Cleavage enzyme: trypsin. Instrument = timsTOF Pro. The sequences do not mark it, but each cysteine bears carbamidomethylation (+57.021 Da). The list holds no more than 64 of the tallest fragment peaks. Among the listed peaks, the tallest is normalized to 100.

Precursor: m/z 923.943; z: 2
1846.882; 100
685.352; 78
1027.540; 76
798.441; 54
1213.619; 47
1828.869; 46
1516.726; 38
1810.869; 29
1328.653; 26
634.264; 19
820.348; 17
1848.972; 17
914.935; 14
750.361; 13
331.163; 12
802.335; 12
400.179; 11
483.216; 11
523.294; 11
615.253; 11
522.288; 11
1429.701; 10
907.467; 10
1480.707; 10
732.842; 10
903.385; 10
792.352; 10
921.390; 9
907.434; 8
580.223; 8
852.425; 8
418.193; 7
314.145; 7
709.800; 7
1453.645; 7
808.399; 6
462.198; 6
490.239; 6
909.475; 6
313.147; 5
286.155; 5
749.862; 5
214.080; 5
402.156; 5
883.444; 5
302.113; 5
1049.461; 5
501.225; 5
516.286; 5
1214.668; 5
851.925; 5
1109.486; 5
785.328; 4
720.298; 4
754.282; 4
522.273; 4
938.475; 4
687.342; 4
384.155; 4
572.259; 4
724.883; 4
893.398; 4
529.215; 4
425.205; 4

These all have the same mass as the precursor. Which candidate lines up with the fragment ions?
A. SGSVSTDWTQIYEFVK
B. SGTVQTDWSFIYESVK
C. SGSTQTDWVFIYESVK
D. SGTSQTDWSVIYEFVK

A fits best.

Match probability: 99%
Interpreted peaks: b3-H2O at 214.080, int DW at 302.113, b4-H2O at 313.147, b4 at 331.163, b5-H2O at 400.179, b5 at 418.193, b6-H2O at 501.225, y4 at 522.288, b7 at 634.264, y5 at 685.352, y12-H2O(2+) at 749.862, y12-NH3(2+) at 750.361, a8 at 792.352, y6 at 798.441, b8-H2O at 802.335, y13(2+) at 808.399, b8 at 820.348, y14(2+) at 851.925, y14(2+)+i at 852.425, a9 at 893.398, b9-H2O at 903.385, y7-NH3 at 909.475, precursor-H2O(2+) at 914.935, b9 at 921.390, y8 at 1027.540, b10 at 1049.461, y9 at 1213.619, y10 at 1328.653, y11 at 1429.701, y12 at 1516.726, precursor at 1846.882